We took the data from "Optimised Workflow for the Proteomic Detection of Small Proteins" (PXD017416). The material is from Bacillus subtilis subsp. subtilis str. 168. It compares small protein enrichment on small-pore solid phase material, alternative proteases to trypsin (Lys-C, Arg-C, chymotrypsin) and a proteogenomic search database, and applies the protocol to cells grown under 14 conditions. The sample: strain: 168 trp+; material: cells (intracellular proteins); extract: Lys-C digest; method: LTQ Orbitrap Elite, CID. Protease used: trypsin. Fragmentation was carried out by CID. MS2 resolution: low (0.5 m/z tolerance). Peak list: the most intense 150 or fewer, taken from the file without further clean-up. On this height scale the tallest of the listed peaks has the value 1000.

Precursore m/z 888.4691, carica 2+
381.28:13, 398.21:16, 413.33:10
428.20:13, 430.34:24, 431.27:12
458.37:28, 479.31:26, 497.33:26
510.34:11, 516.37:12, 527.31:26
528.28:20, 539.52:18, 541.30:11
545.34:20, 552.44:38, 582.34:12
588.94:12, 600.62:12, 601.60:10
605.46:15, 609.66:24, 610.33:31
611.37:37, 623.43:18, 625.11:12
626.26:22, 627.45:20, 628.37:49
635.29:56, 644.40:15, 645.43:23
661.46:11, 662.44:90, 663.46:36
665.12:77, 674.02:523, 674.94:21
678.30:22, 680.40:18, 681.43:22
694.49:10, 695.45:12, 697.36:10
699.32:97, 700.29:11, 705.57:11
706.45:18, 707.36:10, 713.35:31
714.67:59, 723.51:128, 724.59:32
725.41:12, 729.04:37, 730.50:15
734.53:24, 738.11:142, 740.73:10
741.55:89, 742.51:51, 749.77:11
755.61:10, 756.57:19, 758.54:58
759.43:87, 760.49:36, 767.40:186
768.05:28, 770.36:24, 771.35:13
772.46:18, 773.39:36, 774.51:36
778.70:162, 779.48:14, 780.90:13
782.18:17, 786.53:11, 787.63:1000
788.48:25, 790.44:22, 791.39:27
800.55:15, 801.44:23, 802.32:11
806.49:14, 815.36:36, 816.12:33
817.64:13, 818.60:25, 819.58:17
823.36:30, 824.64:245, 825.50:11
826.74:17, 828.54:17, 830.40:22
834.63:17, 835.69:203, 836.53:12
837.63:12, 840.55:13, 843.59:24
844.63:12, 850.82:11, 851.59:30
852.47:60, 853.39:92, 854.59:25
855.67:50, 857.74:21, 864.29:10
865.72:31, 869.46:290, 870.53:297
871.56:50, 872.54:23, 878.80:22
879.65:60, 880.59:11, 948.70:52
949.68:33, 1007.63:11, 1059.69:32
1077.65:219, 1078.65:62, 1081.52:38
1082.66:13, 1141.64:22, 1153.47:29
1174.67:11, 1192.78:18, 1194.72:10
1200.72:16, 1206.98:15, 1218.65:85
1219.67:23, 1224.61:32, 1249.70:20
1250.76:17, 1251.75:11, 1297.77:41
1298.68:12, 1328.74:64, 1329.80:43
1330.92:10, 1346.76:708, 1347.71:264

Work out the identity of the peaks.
{"479.31": "y4+", "635.29": "y5+", "734.53": "y6+", "835.69": "y7+", "948.70": "y8+", "1077.65": "y9+", "1346.76": "y12+", "674.02": "y12++", "738.11": "y13++", "787.63": "y14++", "430.34": "b4+", "527.31": "b5+", "699.32": "b7+", "1141.64": "b11+", "1297.77": "b12+", "1059.69": "y9-H2O+", "1328.74": "y12-H2O+", "778.70": "y14-H2O++", "681.43": "b7-H2O+", "700.29": "b7+ isotope", "836.53": "y7+ isotope", "949.68": "y8+ isotope", "1078.65": "y9+ isotope", "1298.68": "b12+ isotope", "1347.71": "y12+ isotope"}

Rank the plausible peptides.
SDVKPGDELTVRFGQK, secure, 99%

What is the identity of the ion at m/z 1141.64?
m/z 1141.64 corresponds to b11+, i.e. the first 11 residues (SDVKPGDELTV), charge 1+.

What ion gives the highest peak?
What appears at m/z 787.63 is y14++, namely the last 14 residues (VKPGDELTVRFGQK), charge 2+.

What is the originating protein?
RQC P-site tRNA stabilizing factor (rqcP, P37557), residues 39 to 54.